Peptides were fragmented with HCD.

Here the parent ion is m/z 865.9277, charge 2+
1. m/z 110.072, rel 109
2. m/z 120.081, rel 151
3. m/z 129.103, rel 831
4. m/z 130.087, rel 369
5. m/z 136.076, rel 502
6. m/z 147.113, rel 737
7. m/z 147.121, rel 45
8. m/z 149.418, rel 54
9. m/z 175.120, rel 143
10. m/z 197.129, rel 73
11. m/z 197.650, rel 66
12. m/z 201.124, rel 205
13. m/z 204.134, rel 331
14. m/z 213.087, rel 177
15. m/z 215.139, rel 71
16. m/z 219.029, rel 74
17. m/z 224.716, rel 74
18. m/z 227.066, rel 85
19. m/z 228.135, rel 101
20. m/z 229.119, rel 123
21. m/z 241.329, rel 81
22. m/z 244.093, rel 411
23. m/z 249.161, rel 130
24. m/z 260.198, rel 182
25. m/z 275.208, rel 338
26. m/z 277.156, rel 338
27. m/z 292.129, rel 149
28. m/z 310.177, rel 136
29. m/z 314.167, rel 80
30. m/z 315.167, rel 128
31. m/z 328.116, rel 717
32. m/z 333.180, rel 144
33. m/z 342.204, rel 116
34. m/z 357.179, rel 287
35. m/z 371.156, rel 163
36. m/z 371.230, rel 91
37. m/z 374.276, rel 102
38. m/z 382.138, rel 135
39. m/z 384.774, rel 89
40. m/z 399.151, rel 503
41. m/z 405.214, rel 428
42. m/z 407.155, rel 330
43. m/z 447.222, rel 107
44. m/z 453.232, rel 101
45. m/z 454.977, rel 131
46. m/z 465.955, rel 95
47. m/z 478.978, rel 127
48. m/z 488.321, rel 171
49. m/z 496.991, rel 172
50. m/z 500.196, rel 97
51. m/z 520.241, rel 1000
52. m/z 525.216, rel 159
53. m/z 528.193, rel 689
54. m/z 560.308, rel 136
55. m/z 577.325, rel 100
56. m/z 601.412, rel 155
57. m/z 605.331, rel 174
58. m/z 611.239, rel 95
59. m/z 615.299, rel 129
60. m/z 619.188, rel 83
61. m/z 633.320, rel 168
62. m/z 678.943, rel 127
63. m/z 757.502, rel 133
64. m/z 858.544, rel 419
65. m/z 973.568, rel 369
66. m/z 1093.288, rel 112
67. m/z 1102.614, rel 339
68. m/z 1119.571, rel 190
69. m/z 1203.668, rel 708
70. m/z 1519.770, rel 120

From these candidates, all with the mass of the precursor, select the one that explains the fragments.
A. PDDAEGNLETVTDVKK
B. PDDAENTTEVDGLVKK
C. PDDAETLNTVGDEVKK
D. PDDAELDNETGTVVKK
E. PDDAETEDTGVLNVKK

Option E.

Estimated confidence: near certain, 99%
Assignments:
mz,ion
129.103,y1-H2O+
130.087,y1-NH3+
147.113,y1+
213.087,b2+
275.208,y2+
328.116,b3+
371.156,a4+
371.230,int(TGVL)
374.276,y3+
399.151,b4+
488.321,y4+
528.193,b5+
601.412,y5+
611.239,b6-H2O+
757.502,y7+
858.544,y8+
973.568,y9+
1102.614,y10+
1203.668,y11+